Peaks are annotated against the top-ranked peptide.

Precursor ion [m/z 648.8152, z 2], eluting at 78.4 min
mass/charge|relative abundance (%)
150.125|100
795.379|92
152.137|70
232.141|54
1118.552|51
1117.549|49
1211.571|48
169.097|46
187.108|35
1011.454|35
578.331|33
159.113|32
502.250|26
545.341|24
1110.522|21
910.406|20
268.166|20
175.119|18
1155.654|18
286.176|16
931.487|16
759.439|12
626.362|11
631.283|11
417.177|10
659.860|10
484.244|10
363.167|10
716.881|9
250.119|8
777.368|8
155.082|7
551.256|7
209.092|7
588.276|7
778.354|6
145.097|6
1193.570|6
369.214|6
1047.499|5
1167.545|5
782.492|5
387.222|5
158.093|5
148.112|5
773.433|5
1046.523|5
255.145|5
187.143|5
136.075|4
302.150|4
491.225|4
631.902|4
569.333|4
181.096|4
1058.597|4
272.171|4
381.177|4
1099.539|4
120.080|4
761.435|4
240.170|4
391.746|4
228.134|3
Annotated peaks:
175.119	y1 +R
232.141	y2 +G
551.256	y5 +GFD
795.379	y7 +FP
910.406	y8 +D
1011.454	y9 +T
1110.522	y10 +V
1211.571	y11 +T
187.108	b2 +[Dimethyl]-GT
286.176	b3 +V
387.222	b4 +T
502.250	b5 +D
158.093	y1-NH3
631.283	y6-NH3
777.368	y7-H2O
778.354	y7-NH3
169.097	b2-H2O
268.166	b3-H2O
369.214	b4-H2O
484.244	b5-H2O
159.113	a2
155.082	PG internal
302.150	FPG internal
417.177	DFPG internal
120.080	F immonium
Candidates:
#1 [Dimethyl]-GTVTDFPGFDGR, probability 90%
Mods: dimethylation on the N-terminus; Elemental formula: C58H85N15O19; Calculated mass: 1295.6146 Da; Error: +0.9 ppm; Matched intensity: 50%

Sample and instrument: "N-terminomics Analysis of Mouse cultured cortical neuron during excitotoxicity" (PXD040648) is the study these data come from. Source organism: Mus musculus. Recorded for this sample: strain: C57BL/6; material: primary cortical neurons (embryonic, 7 days in vitro); medium: neurobasal medium with B27; extract: N-terminal peptide enrichment (TAILS); fraction: fraction 1. The protease used was trypsin. Tandem mass spectra were obtained on LTQ Orbitrap by means of HCD fragmentation.